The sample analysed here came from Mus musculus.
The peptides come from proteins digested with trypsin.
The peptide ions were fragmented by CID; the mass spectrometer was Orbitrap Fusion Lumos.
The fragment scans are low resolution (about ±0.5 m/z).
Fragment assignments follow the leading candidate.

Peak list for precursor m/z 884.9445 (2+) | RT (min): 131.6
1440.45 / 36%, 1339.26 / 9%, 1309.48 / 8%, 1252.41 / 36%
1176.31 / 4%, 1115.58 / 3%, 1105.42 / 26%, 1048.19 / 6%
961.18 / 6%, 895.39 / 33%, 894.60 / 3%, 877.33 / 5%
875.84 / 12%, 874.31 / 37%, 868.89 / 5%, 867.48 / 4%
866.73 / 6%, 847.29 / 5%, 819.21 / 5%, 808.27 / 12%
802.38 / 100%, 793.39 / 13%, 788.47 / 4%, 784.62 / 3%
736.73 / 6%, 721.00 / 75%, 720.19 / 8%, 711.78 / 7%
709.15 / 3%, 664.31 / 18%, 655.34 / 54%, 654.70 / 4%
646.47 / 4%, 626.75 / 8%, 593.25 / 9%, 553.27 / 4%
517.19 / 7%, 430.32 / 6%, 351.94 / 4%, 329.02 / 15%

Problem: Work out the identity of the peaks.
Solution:
y2 329.02
y4 517.19
y5 664.31
y7 874.31
y8 961.18
y9 1048.19
y10 1176.31
y11 1339.26
b2 430.32
b3 593.25
b4 721.00
b5 808.27
b6 895.39
b8 1105.42
b9 1252.41
b10 1309.48
b11 1440.45
b6-H2O 877.33
precursor-H2O++ 875.84

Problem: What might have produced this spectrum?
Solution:
* [+229.1629]-SIYQSSPLFGMYF (confident)

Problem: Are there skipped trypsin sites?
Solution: It has none.

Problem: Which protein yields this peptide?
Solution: Mitochondrial amidoxime reducing component 2 (Mtarc2, Q922Q1), residues 307 to 319.

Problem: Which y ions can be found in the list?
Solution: y2, y4, y5, y7, y8, y9, y10 and y11.